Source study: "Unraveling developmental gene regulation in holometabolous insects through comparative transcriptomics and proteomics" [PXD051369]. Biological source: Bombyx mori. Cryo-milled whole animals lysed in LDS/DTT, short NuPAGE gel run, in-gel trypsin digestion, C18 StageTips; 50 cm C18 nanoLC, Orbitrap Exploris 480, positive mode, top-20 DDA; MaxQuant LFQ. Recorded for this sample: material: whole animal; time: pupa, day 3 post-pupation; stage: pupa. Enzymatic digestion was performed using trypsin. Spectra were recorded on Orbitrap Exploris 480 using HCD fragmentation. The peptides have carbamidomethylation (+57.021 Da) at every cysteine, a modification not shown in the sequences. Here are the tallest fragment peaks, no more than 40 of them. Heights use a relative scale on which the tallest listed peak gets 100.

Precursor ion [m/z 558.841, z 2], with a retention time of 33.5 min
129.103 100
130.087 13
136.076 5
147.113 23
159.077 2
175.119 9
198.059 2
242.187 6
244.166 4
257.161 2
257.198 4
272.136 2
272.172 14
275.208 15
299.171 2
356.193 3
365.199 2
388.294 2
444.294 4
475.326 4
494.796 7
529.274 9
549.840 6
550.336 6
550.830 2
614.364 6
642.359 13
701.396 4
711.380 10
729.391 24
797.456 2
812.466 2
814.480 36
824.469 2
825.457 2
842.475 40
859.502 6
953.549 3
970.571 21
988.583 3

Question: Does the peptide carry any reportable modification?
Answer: No, there is none to report.

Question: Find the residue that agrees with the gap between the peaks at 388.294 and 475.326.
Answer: Here the gap is 87.032, a match for serine (S) with its residue mass of 87.032.

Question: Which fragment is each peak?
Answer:
mz,ion
147.11,y1
275.21,y2
388.29,y3
475.33,y4
272.14,b2
529.27,b5
642.36,b6
729.39,b7
365.20,b7 2+
842.48,b8
970.57,b9
129.10,y1-H2O
130.09,y1-NH3
257.20,y2-H2O
711.38,b7-H2O
356.19,b7-H2O 2+
824.47,b8-H2O
953.55,b9-NH3
614.36,a6
701.40,a7
814.48,a8
549.84,precursor-H2O 2+
159.08,internal-GT
242.19,internal-LK

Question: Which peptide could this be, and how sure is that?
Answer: RDGTVISLKK (99%)

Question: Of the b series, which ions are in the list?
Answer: b2, b5, b6, b7, b8 and b9.

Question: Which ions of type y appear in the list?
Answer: y1, y2, y3 and y4.

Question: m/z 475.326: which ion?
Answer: You are looking at y4 at m/z 475.326, which corresponds to the last 4 residues (SLKK), charge 1+.